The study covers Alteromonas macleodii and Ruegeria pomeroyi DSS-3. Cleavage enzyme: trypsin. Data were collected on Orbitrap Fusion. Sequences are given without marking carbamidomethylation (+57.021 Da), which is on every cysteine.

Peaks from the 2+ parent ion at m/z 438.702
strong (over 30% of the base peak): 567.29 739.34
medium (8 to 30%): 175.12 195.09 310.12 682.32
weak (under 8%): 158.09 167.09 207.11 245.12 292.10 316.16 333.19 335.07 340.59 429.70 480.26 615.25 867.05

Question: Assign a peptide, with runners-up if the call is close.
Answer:
1) HGDSFASR [0.99]

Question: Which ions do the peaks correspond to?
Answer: y1 (175.12), y3 (333.19), y4 (480.26), y5 (567.29), y6 (682.32), y7 (739.34), b2 (195.09), b3 (310.12), b6 (615.25), y1-NH3 (158.09), y2-NH3 (245.12), y3-NH3 (316.16), b3-H2O (292.10), a2 (167.09), parent-H2O++ (429.70)

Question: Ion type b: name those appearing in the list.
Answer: b2, b3 and b6.

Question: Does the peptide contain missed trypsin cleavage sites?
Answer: There are none.

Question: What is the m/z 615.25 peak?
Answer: The peak at m/z 615.25 comes from b6, that is, the first 6 residues (HGDSFA), charge 1+.

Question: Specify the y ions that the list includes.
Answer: y1, y3, y4, y5, y6 and y7.